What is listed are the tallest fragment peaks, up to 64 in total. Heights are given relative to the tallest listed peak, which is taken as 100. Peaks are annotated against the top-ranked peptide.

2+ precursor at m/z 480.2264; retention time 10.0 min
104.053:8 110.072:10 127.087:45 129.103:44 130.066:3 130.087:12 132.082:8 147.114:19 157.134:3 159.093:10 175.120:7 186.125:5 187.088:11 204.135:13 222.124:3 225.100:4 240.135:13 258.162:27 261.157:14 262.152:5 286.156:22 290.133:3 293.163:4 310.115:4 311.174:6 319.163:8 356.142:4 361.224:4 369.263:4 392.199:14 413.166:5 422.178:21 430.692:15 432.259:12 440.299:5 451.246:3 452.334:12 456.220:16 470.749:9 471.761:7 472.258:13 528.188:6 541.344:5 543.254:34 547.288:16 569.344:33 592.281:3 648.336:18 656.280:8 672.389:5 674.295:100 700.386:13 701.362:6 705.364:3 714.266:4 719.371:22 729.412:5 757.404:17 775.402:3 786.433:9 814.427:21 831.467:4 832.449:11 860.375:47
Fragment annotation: 147.11 y1 +K; 319.16 y3 +GD; 456.22 y4 +H; 543.25 y5 +S; 674.30 y6 +M; 860.38 y7 +W; 430.69 y7^2; 286.16 b2 +VW; 129.10 y1-18; 130.09 y1-17; 656.28 y6-18; 422.18 y7-17^2; 258.16 a2; 225.10 int SH; 310.12 int HGD; 356.14 int MSH; 104.05 Imm-M; 110.07 Imm-H; 159.09 Imm-W
ID: VWMSHGDK
Confidence in the match: very likely, 95%
Elemental formula: C42H62N12O12S
Source protein: GMP synthase [glutamine-hydrolyzing] (guaA, Q72D86)
Observed mass: 958.438 Da
Likely co-fragmented peptide: RVIAEMGGK/2 at m/z 480.77, with 204.14 y2; 261.16 y3; 369.26 b3; 392.20 y4; 440.30 b4; 569.34 b5; 592.28 y6; 700.39 b6; 705.36 y7; 757.40 b7; 814.43 b8

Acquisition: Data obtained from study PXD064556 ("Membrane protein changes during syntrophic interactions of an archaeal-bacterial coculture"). Species in the dataset: Nitratidesulfovibrio vulgaris str. Hildenborough and Methanococcus maripaludis S2. Cleaved with trypsin. Spectra from Orbitrap Exploris 480, fragmentation method HCD.